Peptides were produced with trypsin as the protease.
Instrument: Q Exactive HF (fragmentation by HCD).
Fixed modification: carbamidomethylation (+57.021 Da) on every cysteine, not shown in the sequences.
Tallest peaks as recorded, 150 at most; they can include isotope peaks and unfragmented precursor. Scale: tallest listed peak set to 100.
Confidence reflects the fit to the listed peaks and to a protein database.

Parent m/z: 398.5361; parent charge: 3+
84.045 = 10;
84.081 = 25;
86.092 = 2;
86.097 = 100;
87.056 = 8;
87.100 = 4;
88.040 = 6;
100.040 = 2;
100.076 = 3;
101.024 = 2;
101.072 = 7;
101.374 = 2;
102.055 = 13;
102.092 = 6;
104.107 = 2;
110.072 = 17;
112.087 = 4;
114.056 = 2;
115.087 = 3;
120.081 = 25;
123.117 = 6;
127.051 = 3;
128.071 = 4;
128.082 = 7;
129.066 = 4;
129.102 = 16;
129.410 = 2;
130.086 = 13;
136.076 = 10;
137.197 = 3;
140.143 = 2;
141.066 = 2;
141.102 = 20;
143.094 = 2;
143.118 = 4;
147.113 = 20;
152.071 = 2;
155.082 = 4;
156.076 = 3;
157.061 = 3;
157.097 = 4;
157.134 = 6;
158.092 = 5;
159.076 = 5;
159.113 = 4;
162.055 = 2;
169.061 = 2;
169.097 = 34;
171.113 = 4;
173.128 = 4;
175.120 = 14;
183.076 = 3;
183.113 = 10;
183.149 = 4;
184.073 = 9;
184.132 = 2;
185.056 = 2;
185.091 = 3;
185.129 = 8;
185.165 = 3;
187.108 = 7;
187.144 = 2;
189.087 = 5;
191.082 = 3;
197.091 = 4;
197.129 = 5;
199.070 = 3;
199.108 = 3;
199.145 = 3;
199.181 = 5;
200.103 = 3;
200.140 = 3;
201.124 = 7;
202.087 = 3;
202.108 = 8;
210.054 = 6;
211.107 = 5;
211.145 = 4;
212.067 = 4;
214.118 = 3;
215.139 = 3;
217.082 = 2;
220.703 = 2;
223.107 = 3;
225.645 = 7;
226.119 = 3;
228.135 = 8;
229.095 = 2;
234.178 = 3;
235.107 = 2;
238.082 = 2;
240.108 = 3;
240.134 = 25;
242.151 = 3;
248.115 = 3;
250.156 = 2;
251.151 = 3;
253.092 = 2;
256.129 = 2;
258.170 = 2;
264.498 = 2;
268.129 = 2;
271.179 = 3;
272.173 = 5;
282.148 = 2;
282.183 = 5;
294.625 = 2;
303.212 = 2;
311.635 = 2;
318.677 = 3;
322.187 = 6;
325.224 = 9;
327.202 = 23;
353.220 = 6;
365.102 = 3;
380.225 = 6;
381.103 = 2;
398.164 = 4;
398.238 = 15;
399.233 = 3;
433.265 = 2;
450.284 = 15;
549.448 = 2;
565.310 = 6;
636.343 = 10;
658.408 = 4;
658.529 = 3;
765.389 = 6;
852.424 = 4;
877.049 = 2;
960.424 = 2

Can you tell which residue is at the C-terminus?
Lysine, written K.

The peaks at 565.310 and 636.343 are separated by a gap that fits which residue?
The peaks are 71.033 apart, matching alanine (A) with residue mass 71.037.

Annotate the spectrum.
147.113 y1, 303.212 y2, 450.284 y3, 225.645 y3^2, 565.310 y4, 636.343 y5, 318.677 y5^2, 765.389 y6, 852.424 y7, 228.135 b2, 129.102 y1-H2O, 130.086 y1-NH3, 211.107 b2-NH3, 200.140 a2, 84.045 Imm-E-H2O, 84.081 Imm-K-NH3, 86.097 Imm-L/I, 87.056 Imm-N, 88.040 Imm-D, 102.055 Imm-E, 112.087 Imm-R-NH3, 120.081 Imm-F, 87.100 Imm-L/I+i

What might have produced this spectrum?
LNNSEADFRK (99%)

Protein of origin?
Small ribosomal subunit protein eS1 (rps-3A, P48154, Caenorhabditis elegans), residues 72 to 81.